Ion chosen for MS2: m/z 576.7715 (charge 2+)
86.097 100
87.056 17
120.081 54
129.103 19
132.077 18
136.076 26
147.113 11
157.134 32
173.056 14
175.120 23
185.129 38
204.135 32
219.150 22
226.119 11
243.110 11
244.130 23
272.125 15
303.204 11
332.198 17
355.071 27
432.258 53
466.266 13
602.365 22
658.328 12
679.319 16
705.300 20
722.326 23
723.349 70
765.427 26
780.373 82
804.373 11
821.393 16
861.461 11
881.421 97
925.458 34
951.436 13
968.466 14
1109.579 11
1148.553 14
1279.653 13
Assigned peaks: 147.113 = y1 +K | 204.135 = y2 +G | 303.204 = y3 +V | 466.266 = y4 +Y | 723.349 = y6 +PC[Carbamidomethyl] | 780.373 = y7 +G | 881.421 = y8 +T | 173.056 = b2 +N[Deamidated]G | 272.125 = b3 +V | 129.103 = y1-H2O | 244.130 = a3 | 136.076 = immonium Y
Best match: N[Deamidated]GVTGPC[Carbamidomethyl]YVGK 98%
Modifications: deamidation on N1 and carbamidomethylation on C7; Formula: C49H77N13O17S; Precursor error: +0.3 ppm; Stretches of unproven order: N1-G2, P6-C7

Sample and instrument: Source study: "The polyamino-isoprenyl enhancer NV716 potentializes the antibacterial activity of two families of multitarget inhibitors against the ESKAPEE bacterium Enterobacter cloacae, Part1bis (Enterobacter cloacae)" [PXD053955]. The sample was sourced from Enterobacter cloacae. Sample conditions: strain: ATCC 23355; material: cell lysate; extract: streptavidin enrichment of click-labelled proteins. The proteins had been digested by trypsin. Which instrument? Q Exactive Plus. Fragments with a clear isotope pattern were recalculated as singly charged ions.